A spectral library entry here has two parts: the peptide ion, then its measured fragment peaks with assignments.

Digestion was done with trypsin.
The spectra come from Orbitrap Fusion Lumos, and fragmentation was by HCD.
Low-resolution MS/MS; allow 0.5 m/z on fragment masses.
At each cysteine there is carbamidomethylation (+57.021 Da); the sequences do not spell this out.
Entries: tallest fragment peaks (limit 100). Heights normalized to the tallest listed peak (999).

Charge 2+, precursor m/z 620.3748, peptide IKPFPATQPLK
169.13 12
175.19 15
187.13 15
197.15 31
199.16 13
201.17 12
217.17 248
218.18 26
225.23 23 b2-NH3
226.20 16
240.11 18
242.23 127 b2
243.12 20
245.16 171
246.10 33
252.13 12
254.13 32
257.16 36
260.17 12
263.16 74
270.22 14
327.27 14
339.32 18
340.20 39 y3-NH3
341.20 25
344.21 12
354.27 16
357.26 118 y3
358.21 61
360.21 15
364.25 33
372.26 21
373.30 26
377.87 220 y7^2
378.96 14
380.24 32
398.27 66
399.34 15
401.27 68
402.26 22
413.29 26
434.19 16
443.25 14
451.43 52 y8^2
467.37 15
468.34 48
469.43 13
471.36 14
485.52 27
495.38 17
496.36 17
499.98 165 y9^2
501.08 17
514.28 16
515.26 16
519.49 13
531.28 13
545.38 17
555.36 29
564.04 194 y10^2
568.48 15
584.39 15
585.35 24
586.40 63 y5
594.35 17
602.40 68
603.39 28
606.50 13
607.39 14
608.35 22
611.06 17
612.05 15
614.43 21
624.39 51
625.34 26
626.39 16
642.39 117
643.37 30
657.40 38 y6
658.37 16 y6 isotope
695.44 12
736.58 29
737.57 26
754.51 935 y7
755.48 320
756.46 19
770.49 20
852.54 31
853.59 14
870.52 13
883.50 21
884.49 16
901.56 115 y8
902.52 57 y8 isotope
980.55 39
981.65 28
998.05 22
998.67 999 y9
999.65 537 y9 isotope
1000.83 24
Certainty: secure, 99%